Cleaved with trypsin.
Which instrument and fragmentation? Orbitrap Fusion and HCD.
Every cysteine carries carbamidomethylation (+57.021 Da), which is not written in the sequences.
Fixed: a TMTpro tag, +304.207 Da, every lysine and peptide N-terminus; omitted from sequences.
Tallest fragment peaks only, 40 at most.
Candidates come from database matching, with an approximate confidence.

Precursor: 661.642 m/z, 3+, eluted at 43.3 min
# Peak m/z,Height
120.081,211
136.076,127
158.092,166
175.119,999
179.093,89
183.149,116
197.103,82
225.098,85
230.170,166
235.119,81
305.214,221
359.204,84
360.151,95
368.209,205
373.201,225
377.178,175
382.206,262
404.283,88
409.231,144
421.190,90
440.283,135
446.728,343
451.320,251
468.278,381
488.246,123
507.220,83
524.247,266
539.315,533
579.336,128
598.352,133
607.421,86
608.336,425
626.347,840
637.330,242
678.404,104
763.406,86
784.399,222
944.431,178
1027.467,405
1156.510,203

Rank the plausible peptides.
{"YASHEM[+15.9949]CFLFSDR": 0.99}

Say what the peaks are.
immonium F (120.081), immonium Y (136.076), y1-NH3 (158.092), y1 (175.119), internal-SH-CO (197.103), internal-SH (225.098), tag ion (305.214), y3-NH3 (360.151), b4-H2O 2+ (373.201), y3 (377.178), b4 2+ (382.206), internal-CFL (421.190), a1 (440.283), b5 2+ (446.728), b1 (468.278), y4-NH3 (507.220), y4 (524.247), b2 (539.315), a3 (598.352), b3-H2O (608.336), b3 (626.347), y5 (637.330), b4 (763.406), y6 (784.399), y7 (944.431), y8-CH4SO (1027.467), y9-CH4SO (1156.510)

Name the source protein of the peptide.
Adenylosuccinate lyase (Adsl, A6HSY1), residues 21 to 33.

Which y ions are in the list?
y1, y3, y4, y5, y6 and y7.